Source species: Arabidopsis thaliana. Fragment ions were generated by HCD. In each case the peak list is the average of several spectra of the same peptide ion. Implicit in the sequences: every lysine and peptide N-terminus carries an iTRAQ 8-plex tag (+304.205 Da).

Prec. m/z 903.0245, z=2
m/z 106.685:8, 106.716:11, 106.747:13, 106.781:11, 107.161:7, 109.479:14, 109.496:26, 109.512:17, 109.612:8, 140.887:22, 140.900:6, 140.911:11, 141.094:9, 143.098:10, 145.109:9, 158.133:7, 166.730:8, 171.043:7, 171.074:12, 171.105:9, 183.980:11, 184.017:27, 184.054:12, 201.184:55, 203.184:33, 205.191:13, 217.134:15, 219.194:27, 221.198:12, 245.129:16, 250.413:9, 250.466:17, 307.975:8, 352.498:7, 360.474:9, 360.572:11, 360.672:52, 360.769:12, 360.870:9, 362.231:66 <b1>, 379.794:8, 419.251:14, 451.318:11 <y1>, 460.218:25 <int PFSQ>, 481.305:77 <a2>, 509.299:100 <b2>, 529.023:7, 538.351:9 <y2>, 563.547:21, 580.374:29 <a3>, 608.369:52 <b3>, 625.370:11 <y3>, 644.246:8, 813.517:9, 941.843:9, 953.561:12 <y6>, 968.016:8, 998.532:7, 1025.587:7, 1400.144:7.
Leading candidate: GFVPFSQISSK - 99%
Elemental formula: C70[13C]14H133N19[15N]2O22
Calculated monoisotopic mass: 1804.0344 Da
Share of listed intensity explained: 36%
Protein match: Small ribosomal subunit protein bS1c (RPS1, Q93VC7)
Protein positions: 211-221
Order not shown by the fragments: P4-F5, S6-I8